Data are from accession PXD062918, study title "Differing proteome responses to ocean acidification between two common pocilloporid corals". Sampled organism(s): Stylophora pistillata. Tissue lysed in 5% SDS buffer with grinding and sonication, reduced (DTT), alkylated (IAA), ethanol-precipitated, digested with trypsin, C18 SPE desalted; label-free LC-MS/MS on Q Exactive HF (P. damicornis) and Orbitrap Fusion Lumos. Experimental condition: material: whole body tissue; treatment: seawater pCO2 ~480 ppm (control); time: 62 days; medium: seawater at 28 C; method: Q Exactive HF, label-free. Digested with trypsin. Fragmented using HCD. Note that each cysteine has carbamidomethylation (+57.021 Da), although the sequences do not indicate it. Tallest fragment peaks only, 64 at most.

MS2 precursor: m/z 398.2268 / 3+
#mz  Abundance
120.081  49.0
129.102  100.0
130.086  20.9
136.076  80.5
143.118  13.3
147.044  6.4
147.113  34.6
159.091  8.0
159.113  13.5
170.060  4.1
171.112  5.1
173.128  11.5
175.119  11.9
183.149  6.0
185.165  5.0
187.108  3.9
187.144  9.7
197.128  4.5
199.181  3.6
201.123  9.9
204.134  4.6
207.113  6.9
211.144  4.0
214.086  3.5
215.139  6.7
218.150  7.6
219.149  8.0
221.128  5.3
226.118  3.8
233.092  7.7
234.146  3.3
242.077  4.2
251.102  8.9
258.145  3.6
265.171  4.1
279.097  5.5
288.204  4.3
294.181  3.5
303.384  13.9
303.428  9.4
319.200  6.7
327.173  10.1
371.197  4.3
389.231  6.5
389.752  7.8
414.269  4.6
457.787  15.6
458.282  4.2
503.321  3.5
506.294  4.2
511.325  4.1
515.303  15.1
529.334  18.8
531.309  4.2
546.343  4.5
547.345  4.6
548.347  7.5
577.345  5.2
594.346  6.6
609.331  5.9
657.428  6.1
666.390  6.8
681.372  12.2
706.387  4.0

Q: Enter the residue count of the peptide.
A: Number of residues: 11.

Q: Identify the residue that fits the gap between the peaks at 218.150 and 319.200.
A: Observed 101.050, residue mass 101.048, matched to threonine (T).

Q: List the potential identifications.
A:
* YDSGLKPLTAK (0.90)

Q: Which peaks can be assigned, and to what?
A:
  129.102 y(1)-H2O
  130.086 y(1)-NH3
  136.076 imm. Y
  147.113 y(1)
  201.123 y(2)-NH3
  218.150 y(2)
  251.102 a(2)
  258.145 internal-SGL
  265.171 y(5)++
  279.097 b(2)
  319.200 y(3)
  414.269 y(8)++
  457.787 y(9)++
  506.294 y(10)-H2O++
  511.325 y(5)-H2O
  515.303 y(10)++
  529.334 y(5)
  657.428 y(6)

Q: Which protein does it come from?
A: Carbonic anhydrase (ca2, A0A2B4S3Q4), residues 39 to 49.